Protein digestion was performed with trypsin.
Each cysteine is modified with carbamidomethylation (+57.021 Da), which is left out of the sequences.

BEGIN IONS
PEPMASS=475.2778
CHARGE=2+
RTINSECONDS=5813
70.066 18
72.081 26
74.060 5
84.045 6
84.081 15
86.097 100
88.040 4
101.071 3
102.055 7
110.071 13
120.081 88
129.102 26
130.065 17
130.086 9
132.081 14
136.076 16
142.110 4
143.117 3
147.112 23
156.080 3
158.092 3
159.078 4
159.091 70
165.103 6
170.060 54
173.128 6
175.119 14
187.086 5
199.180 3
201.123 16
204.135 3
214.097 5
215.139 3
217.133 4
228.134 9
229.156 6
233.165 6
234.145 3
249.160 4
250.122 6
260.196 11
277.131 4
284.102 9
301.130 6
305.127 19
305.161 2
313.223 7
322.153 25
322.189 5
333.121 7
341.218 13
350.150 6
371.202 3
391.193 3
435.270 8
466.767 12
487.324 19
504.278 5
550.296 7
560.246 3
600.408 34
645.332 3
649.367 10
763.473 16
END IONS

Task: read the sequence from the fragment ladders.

Since the precursor at m/z 475.2778 has charge 2+, its neutral mass is 948.541 Da.

y series (read from the C-terminus; start 19.018, water plus a proton):
y1 147.112: +128.094 = K
y2 260.196: +113.084 = L/I
y? 487.324: +227.128 = tentatively A + R, or L/I + N, or Q + V, order unknown
y? 600.408: +113.084 = L/I
y? 763.473: +163.065 = Y
The last y ion falls 186.08 short of MH+, which corresponds to W

Partial sequence: WYL<gap 227.128>LK. Any L could be I.

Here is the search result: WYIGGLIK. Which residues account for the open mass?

227.128: GGL, 227.127 by calculation
Calculated mass 948.543 Da; observed 948.541 Da.

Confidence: very high, 99%
Identified fragments: 86.10 = Imm-L/I, 159.09 = Imm-W, 600.41 = y6, 129.10 = y1-H2O, 322.15 = a2, 147.11 = y1, 487.32 = y5, 136.08 = Imm-Y, 763.47 = y7, 84.08 = Imm-K-NH3, 341.22 = internal IGGL, 466.77 = prec-NH3 2+, 260.20 = y2, 130.09 = y1-NH3, 228.13 = internal IGG, 350.15 = b2